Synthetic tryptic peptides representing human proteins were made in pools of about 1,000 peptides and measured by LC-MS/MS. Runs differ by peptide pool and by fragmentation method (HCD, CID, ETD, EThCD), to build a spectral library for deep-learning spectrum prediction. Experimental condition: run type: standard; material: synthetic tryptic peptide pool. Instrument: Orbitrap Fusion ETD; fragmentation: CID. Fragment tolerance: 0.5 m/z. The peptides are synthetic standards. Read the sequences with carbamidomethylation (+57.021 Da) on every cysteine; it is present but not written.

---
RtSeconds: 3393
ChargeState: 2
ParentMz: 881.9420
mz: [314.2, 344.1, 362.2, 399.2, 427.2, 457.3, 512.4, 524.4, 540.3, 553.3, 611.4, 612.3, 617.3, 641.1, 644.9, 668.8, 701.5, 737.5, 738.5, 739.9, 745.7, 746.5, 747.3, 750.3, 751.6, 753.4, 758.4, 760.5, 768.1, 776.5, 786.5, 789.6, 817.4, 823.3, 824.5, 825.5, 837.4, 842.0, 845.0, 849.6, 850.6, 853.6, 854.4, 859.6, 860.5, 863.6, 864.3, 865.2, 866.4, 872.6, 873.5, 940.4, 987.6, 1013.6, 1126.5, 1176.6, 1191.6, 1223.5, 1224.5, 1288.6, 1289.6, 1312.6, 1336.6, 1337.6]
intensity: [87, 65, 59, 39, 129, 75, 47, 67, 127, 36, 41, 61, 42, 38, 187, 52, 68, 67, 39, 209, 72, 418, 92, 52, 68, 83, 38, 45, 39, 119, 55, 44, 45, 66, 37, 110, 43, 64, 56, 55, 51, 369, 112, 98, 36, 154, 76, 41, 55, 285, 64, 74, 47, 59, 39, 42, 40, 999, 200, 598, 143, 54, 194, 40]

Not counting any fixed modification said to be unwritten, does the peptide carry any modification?
No reportable modification.

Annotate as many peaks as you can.
y(3) +DHW (457.3); y(8) (940.4); y(9) +W (1126.5); y(10) +P (1223.5); y(10)^2 (612.3); y(11) +L (1336.6); y(11)^2 (668.8); y(14)^2 +EAI (825.5); b(3) +IEA (314.2); b(4) +I (427.2); b(5) +L (540.3); b(7) +PW (823.3); b(12)-H2O (1288.6); a(4) (399.2); precursor-H2O^2 (872.6); b(7)+i (824.5); y(10)+i (1224.5); b(12)-H2O+i (1289.6); y(11)+i (1337.6)

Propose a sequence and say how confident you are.
IEAILPWGPTDIDHW
Conf.: 99%

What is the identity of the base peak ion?
The peak at m/z 1223.5 comes from y(10), that is, the last 10 residues (PWGPTDIDHW), charge 1+.